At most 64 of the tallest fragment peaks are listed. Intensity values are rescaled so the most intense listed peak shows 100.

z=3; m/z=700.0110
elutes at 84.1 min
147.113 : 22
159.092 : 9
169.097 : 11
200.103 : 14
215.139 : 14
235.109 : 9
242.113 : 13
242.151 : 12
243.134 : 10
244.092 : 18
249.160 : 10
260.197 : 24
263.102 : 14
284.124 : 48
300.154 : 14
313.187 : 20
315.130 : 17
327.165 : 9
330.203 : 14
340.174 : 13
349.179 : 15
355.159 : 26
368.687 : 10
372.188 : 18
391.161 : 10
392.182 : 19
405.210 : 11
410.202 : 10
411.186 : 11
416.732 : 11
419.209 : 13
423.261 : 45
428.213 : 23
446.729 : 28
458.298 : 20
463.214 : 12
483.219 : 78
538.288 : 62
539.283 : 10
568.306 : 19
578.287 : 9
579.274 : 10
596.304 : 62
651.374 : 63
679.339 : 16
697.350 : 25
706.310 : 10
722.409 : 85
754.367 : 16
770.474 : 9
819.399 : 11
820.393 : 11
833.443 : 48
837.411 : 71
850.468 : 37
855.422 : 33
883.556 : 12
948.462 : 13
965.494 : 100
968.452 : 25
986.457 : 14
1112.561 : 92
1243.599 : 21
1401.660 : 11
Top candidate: PADAQLTGTMFDQALDYLK, 99%
PTMs: none; Theoretical neutral mass: 2097.0089 Da; Precursor error: +1.1 ppm; Protein match: Alpha-2-macroglobulin family N-region (PBR_0909, D8DVA9); Measured neutral mass: 2097.011 Da; Order taken from the database: P1-A2
Fragment ions: 147.113 y1, 169.097 b2, 200.103 int(AQ), 215.139 int(LT), 235.109 int(FD-CO), 242.151 int(QL), 244.092 int(DQ), 260.197 y2, 263.102 int(FD), 284.124 b3, 300.154 int(ALD), 313.187 int(AQL), 315.130 int(DAQ), 327.165 a4, 355.159 b4, 391.161 int(FDQ), 392.182 int(LDY), 416.732 y7-H2O²⁺, 423.261 y3, 428.213 int(DAQL), 483.219 b5, 538.288 y4, 568.306 a6, 578.287 b6-H2O, 579.274 b6-NH3, 596.304 b6, 651.374 y5, 679.339 b7-H2O, 697.350 b7, 722.409 y6, 754.367 b8, 833.443 y7-NH3, 837.411 b9-H2O, 850.468 y7, 855.422 b9, 948.462 y8-NH3, 965.494 y8, 968.452 b10-H2O, 986.457 b10, 1112.561 y9, 1243.599 y10, 1401.660 y12

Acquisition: Species of origin: Segatella baroniae B14. Conditions of this sample: strain: B14; material: cells; medium: M2-B. Proteins were cut into peptides with trypsin. Precursors were fragmented using HCD; instrument: Q Exactive HF.